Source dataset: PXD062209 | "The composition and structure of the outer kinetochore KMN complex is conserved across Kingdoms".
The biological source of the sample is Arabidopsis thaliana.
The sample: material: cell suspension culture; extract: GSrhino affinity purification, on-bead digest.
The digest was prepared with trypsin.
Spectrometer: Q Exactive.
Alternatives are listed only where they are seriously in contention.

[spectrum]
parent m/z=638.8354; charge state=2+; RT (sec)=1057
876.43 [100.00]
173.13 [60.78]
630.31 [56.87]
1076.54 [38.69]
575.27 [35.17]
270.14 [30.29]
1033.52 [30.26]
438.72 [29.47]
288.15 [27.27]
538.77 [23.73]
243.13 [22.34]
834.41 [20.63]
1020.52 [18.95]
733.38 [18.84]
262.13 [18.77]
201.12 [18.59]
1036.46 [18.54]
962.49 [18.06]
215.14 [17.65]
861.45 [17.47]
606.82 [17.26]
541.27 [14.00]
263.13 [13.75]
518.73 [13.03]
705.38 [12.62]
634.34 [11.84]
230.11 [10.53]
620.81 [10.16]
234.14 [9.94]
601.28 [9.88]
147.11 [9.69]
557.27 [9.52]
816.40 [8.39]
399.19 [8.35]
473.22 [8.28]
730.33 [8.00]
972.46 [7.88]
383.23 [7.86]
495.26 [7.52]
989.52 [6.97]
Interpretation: SISLPTHHQEK
Assignment confidence: high, 99%
Mods: none | Calculated mass: 1275.6571 Da | Bond coverage: 5 of 10 | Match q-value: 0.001 | Order taken from the database: S1-I2, P5-H7, H8-E10
Fragment assignments:
147.11 → y1
173.13 → a2
201.12 → b2
270.14 → b3-18
288.15 → b3
383.23 → b4-18
438.72 → y7(2+)
473.22 → internal PTHH
495.26 → y8(2+)
538.77 → y9(2+)
541.27 → y4
557.27 → b10-17(2+)
601.28 → internal PTHHQ
730.33 → internal PTHHQE
876.43 → y7
989.52 → y8
1076.54 → y9